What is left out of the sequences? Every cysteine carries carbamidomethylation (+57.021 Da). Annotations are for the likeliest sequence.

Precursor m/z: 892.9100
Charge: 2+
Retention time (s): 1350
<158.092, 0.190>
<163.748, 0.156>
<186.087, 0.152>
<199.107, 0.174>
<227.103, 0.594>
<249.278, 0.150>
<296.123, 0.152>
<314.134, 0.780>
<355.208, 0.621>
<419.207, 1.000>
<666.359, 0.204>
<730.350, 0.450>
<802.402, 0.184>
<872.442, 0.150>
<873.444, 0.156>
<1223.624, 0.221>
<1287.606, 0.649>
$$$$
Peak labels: 419.207 y3+, 730.350 y6+, 872.442 y8+, 186.087 b2+, 355.208 y3-CH4SO+, 666.359 y6-CH4SO+, 158.092 a2+, 296.123 internal-PES-H2O, 314.134 internal-PES, 873.444 y8+ isotope
Best hit: NAPESPSTEAAPVDPM(ox)R (probable)
Mods: oxidation on M16; Elemental formula: C73H117N21O29S; Calculated monoisotopic mass: 1783.8047 Da; Share of listed intensity explained: 64%; Observed mass: 1783.805 Da; Order not fixed by the main ion series: N1-A2, P3-E9, P12-D14, P15-R17

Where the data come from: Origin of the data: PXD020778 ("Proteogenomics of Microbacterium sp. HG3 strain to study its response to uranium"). The sample is from Microbacterium sp. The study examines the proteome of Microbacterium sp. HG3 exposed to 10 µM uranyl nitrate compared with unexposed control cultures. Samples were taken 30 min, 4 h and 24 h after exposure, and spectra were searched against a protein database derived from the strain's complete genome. Recorded for this sample: strain: HG3. The digest was prepared with trypsin. MS used: Q Exactive HF.